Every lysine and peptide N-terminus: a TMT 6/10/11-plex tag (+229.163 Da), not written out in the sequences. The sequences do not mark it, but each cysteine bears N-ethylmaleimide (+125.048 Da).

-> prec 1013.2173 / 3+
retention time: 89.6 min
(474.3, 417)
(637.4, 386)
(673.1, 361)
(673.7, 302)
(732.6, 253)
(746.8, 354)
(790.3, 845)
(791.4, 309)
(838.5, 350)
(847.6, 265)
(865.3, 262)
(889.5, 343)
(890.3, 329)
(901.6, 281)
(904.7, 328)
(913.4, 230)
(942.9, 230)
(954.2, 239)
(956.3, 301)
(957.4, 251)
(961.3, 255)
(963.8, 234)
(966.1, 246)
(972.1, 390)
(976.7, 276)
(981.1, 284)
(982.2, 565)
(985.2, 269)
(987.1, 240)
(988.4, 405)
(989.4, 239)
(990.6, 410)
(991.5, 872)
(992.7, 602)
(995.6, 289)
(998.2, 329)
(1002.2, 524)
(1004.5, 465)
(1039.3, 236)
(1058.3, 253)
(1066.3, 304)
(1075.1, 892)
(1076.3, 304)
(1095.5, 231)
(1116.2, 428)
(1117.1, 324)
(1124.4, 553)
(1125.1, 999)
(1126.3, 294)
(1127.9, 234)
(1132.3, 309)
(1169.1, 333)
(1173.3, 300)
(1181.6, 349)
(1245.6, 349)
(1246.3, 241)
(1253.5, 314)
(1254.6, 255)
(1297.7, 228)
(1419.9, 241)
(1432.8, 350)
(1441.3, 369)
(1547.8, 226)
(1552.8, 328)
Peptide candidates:
- EKPLALYAFSN(deam)NNQVVNQMLER (confidence 0.20)
- EKPLALYAFSNNN(deam)QVVNQMLER (confidence 0.15)
- EKPLALYAFSNN(deam)NQVVNQMLER (confidence 0.15)
Precursor neutral mass: 3036.630 Da
Matched peaks for the first candidate: 637.4 is b7++, 673.1 is y11++ or b8++, 790.3 is y6+, 791.4 is y6+ M+1, 847.6 is b11++ or y14++, 889.5 is y7+, 904.7 is b12++, 961.3 is b13++, 988.4 is y8+, 989.4 is y8+ M+1, 1075.1 is b15++, 1124.4 is b16++, 1181.6 is b17++, 1245.6 is b18++

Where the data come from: The sample derives from Mus musculus. Proteolysis was carried out with trypsin. Acquired on LTQ Orbitrap Velos with CID. Fragment tolerance: 0.5 m/z.